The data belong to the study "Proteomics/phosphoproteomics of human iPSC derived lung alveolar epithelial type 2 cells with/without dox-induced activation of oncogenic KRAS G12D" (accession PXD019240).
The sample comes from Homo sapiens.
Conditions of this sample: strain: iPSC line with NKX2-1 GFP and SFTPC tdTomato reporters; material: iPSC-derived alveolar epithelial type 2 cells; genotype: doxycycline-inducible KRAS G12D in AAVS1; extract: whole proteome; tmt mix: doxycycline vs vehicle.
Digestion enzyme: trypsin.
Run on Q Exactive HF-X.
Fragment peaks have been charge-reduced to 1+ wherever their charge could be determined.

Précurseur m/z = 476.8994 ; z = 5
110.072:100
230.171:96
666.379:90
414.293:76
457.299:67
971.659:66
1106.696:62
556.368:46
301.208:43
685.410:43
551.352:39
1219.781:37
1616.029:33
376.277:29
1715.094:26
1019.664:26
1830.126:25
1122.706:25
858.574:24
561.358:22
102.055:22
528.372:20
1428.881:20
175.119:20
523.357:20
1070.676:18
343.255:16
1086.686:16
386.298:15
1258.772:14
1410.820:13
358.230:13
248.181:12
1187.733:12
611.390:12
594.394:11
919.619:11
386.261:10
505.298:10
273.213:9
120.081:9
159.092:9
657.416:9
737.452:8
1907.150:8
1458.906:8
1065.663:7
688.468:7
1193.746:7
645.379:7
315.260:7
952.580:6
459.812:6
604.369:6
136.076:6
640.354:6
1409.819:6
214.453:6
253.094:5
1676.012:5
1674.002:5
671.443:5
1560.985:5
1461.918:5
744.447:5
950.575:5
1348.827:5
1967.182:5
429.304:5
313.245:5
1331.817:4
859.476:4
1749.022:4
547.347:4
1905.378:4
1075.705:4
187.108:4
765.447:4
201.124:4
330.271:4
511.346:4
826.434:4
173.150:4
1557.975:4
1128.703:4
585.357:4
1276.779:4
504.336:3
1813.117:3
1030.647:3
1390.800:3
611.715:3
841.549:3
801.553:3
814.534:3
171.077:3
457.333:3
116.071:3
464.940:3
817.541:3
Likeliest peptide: [TMT6plex]-AIHDVK[TMT6plex]ATDLGLGK[TMT6plex]VR
Conf.: very high, 99%
Next best: none found
Chemical formula: C98[13C]12H189N26[15N]3O28
Theoretical neutral mass: 2379.4570 Da
Bond coverage: 13 of 15
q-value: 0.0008
Source protein: Proton-coupled zinc antiporter SLC30A9, mitochondrial (SLC30A9, Q6PML9)
Neutral mass: 2379.461 Da
Order not fixed by the main ion series: G13-V15
Assignments: 110.072: H immonium; 175.119: y1; 230.171: intact tag; 253.094: int HD; 273.213: a1; 301.208: b1; 386.298: a2; 414.293: b2; 429.304: int K[TMT6plex]A; 457.333: int VK[TMT6plex]; 523.357: a3; 528.372: int VK[TMT6plex]A; 551.352: b3; 645.379: int K[TMT6plex]ATD; 666.379: b4; 671.443: y4-NH3; 688.468: y4; 737.452: a5; 765.447: b5; 801.553: y5; 841.549: y6-NH3; 858.574: y6; 971.659: y7; 1086.686: y8; 1122.706: b6; 1187.733: y9; 1193.746: b7; 1258.772: y10; 1276.779: b8-H2O; 1409.819: b9; 1616.029: y11; 1715.094: y12; 1830.126: y13; 1967.182: y14